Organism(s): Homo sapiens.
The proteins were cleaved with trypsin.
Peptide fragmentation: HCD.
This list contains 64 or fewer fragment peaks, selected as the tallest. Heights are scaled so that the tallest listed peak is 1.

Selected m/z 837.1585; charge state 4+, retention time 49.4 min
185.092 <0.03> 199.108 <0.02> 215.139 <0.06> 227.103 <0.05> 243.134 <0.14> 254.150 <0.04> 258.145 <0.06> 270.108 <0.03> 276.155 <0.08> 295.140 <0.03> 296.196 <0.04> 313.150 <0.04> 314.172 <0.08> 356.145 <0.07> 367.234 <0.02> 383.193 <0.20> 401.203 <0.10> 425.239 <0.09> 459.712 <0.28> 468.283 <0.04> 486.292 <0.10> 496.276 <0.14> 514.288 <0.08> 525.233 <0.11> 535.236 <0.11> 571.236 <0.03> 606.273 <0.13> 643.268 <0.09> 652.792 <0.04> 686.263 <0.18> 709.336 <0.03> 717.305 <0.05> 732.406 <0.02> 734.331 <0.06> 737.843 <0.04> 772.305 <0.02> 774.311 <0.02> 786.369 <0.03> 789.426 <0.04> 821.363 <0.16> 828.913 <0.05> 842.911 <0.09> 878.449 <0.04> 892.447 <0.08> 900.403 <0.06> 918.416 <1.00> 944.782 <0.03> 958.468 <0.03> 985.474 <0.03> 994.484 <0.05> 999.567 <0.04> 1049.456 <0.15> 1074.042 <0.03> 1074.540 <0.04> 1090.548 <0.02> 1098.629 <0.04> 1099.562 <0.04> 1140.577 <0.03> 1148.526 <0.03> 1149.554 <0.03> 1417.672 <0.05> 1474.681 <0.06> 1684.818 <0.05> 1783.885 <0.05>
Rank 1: LEASIPEESQDPAALHELGPLVMPSQAGSDEK, probability 90%
Molecular formula: C143H229N37O53S; Precursor error: -1.0 ppm; Backbone bonds with an ion: 14 of 31; Observed mass: 3344.605 Da; Stretches of unproven order: L1-E2, P6-D11, P12-G19, P20-L21, G28-D30, E31-K32
Interpreted peaks: 185.092 (int(PS)), 199.108 (int(PE-CO)), 215.139 (a2), 227.103 (int(PE)), 243.134 (b2), 258.145 (y2-H2O), 276.155 (y2), 295.140 (int(PSQ-H2O)), 313.150 (int(PSQ)), 314.172 (b3), 356.145 (int(PEE)), 367.234 (int(GPLV)), 383.193 (b4-H2O), 401.203 (b4), 459.712 (y9++), 486.292 (a5), 496.276 (b5-H2O), 514.288 (b5), 525.233 (y10++), 535.236 (y5), 571.236 (int(PEESQ)), 606.273 (y6), 686.263 (int(PEESQD)), 717.305 (y7-NH3), 734.331 (y7), 821.363 (y8), 900.403 (y9-H2O), 918.416 (y9), 944.782 (y27+++), 985.474 (b19-H2O++), 994.484 (b19++), 1049.456 (y10), 1074.042 (y21++), 1074.540 (y21++ iso1), 1090.548 (b21-H2O++), 1099.562 (b21++), 1140.577 (b22-NH3++), 1148.526 (y11)